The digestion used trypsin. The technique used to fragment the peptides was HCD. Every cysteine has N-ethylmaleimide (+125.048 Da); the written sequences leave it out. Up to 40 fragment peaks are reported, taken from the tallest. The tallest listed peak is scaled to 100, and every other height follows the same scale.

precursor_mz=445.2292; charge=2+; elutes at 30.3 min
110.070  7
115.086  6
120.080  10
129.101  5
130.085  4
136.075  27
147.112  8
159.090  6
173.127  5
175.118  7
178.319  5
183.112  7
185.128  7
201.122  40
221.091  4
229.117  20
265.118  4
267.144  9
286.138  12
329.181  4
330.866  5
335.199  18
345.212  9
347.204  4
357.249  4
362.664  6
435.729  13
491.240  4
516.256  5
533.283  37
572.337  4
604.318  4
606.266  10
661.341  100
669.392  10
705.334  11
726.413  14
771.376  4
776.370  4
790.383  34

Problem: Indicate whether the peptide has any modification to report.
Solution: No modification to report.

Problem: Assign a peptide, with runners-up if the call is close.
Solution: VEGAPNFR
Conf.: confident, 98%

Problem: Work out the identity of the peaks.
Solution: y6 = 661.341 | a2 = 201.122 | y4 = 533.283 | y7 = 790.383 | b2 = 229.117 | b3 = 286.138 | Imm-F = 120.080 | y4++ = 267.144 | y1 = 175.118 | y4-NH3 = 516.256 | y5 = 604.318

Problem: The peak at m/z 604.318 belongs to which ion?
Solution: The peak at m/z 604.318 is assigned to y5, which represents the last 5 residues (APNFR), charge 1+.

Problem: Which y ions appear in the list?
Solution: y1, y4, y5, y6 and y7.